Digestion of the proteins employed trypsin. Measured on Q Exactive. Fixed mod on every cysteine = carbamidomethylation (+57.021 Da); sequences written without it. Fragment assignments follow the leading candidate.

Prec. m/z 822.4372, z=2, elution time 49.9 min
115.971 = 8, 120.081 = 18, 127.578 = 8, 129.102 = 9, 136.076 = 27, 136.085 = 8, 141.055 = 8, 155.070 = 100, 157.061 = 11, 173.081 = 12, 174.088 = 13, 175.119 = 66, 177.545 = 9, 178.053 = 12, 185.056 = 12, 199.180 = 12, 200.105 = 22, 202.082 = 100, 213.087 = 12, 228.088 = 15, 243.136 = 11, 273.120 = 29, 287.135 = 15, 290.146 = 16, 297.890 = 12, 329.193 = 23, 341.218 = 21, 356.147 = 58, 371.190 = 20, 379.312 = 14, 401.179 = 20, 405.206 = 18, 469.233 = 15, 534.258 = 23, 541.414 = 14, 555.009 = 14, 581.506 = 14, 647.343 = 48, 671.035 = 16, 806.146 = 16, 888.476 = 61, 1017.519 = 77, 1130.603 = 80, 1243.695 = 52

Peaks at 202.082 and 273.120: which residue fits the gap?
That is a gap of 71.038, so it matches alanine (A) (residue mass 71.037).

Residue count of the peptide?
A total of 14 residues.

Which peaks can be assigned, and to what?
175.119 is y1 +R | 405.206 is y3 +TE | 534.258 is y4 +E | 647.343 is y5 +L | 888.476 is y7 +QL | 1017.519 is y8 +E | 1130.603 is y9 +L | 1243.695 is y10 +I | 202.082 is b2 +NS | 273.120 is b3 +A | 401.179 is b4 +Q | 287.135 is y2-17 | 185.056 is b2-17 | 174.088 is a2 | 200.105 is int(AQ) | 243.136 is int(LE) | 371.190 is int(LEQ)

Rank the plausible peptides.
  NSAQILEQLLETER	0.99

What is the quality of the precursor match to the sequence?
Theoretical m/z = 822.4336, thus error = +4.4 ppm.